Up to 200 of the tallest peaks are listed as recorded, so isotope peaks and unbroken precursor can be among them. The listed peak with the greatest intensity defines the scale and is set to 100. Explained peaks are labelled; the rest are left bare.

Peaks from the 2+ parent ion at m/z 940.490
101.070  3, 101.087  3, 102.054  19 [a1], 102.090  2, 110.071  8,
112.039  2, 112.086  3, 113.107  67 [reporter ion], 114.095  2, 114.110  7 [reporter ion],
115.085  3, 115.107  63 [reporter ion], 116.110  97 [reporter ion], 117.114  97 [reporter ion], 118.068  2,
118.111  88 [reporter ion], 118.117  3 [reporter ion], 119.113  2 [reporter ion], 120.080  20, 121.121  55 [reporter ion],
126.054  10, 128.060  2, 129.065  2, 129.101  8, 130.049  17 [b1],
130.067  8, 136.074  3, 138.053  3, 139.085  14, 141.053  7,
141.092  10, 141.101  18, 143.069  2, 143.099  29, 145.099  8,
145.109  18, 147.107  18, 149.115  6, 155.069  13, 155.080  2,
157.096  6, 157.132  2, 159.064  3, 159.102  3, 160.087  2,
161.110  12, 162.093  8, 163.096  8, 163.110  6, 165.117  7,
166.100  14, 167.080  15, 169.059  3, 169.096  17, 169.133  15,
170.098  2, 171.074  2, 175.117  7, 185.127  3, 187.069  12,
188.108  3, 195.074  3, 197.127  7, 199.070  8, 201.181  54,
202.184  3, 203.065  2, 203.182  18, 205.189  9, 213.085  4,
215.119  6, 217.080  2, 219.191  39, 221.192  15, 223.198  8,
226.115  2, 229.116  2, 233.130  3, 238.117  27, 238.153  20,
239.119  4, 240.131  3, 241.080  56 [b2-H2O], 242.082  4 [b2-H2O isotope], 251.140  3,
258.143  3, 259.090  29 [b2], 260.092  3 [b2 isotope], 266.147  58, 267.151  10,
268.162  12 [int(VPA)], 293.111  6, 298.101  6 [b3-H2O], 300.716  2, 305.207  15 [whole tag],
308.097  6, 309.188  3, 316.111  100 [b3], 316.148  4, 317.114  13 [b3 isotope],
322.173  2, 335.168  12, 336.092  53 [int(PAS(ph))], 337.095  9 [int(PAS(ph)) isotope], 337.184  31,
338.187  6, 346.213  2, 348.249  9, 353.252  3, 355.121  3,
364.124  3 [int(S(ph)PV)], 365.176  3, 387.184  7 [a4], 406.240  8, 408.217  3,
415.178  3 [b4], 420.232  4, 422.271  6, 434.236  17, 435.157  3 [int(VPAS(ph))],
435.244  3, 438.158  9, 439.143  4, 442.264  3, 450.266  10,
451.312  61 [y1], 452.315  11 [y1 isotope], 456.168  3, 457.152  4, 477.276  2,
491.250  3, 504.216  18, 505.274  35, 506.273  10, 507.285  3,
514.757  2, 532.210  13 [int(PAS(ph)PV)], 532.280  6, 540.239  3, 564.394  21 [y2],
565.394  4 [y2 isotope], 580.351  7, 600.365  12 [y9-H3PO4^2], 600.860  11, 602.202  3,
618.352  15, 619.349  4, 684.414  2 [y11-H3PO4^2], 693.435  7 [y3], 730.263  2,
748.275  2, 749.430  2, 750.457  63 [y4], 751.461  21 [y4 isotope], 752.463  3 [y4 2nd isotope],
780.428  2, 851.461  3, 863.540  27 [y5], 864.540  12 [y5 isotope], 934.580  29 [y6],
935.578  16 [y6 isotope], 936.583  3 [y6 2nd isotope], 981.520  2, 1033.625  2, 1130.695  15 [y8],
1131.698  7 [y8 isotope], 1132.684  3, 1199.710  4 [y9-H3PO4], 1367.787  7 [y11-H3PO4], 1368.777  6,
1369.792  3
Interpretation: (ac)-SEGVPAS(ph)PVAIGEIK(itraq8) (50%); (ac)-SEGVPAS(ph)PVAIGELK(itraq8) (50%)
Leucine and isoleucine cannot be told apart here.

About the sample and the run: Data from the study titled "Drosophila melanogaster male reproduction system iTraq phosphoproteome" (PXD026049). The specimen is from Drosophila melanogaster. Male reproductive systems (testis, accessory gland, ejaculatory duct and bulb) dissected; proteins extracted, digested, iTRAQ-labelled, phosphopeptides enriched with TiO2; LC-MS/MS on Q Exactive HF. Proteins were digested with trypsin. Setup: Q Exactive HF, HCD.